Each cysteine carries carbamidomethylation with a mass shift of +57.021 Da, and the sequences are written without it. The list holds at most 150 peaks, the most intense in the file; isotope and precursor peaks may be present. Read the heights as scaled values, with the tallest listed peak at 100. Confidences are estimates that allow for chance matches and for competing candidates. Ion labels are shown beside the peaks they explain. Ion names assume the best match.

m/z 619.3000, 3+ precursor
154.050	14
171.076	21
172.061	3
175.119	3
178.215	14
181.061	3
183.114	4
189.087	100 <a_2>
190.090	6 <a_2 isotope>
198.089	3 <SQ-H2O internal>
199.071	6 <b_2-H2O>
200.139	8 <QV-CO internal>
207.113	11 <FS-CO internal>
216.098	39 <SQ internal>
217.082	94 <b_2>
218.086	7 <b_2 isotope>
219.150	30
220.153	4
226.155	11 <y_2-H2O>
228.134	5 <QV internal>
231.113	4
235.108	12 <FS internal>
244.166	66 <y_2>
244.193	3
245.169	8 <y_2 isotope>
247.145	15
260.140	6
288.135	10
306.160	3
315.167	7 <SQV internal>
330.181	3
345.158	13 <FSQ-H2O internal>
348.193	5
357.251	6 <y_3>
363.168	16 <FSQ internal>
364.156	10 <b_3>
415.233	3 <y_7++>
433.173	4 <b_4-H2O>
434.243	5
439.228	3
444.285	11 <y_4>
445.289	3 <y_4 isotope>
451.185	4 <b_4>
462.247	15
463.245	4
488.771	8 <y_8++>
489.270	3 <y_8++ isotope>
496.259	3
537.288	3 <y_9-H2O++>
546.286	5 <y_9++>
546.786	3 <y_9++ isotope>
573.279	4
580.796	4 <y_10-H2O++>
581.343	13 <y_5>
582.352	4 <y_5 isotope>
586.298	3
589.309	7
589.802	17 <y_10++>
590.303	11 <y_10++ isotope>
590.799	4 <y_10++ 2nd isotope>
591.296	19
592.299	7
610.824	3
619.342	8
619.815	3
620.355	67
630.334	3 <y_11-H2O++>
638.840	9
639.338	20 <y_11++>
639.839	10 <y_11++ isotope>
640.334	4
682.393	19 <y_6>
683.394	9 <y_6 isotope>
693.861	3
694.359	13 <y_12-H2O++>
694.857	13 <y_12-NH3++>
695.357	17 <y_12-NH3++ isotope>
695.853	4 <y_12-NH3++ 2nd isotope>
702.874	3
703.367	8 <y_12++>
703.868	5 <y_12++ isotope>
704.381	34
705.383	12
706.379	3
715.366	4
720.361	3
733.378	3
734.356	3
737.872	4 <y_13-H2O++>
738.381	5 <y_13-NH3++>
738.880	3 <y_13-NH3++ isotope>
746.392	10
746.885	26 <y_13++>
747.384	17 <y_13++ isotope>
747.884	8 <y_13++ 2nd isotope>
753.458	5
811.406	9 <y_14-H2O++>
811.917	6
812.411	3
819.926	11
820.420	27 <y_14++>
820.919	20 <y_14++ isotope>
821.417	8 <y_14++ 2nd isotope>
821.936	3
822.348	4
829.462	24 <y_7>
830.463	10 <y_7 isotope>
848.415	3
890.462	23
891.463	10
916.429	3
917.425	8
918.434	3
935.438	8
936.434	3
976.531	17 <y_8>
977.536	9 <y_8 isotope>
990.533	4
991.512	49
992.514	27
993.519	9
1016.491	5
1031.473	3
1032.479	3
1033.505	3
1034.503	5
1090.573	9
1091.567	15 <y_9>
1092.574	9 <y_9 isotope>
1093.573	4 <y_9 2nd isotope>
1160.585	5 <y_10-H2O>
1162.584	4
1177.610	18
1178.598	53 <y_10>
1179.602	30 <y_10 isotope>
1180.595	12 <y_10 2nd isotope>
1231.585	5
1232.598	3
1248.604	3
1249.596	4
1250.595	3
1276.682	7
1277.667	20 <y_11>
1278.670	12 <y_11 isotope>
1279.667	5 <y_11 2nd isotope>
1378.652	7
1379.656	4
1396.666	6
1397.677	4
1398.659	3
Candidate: SEFSQVSN[Deamidated]FFTHSLPK (confidence 0.99)
Calculated mass: 1854.8788 Da; Precursor mass error: -0.4 ppm; Intensity explained: 60%; Bond coverage: 13 of 15; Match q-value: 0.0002; From protein: Histidine-rich glycoprotein (EGK_11809, G7MJ28); Residues: 505-520; Precursor neutral mass: 1854.878 Da; Order taken from the database: S1-E2, P15-K16

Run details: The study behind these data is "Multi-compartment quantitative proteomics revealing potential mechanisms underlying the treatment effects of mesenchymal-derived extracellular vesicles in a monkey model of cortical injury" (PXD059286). The sample originates from Macaca mulatta. Sample details: material: depleted plasma; health: cortical injury of primary motor cortex; time: 14 days after injury (before second infusion). Peptides were produced with trypsin as the protease. The mass spectrometer used was Orbitrap Fusion Lumos, with HCD as the fragmentation method.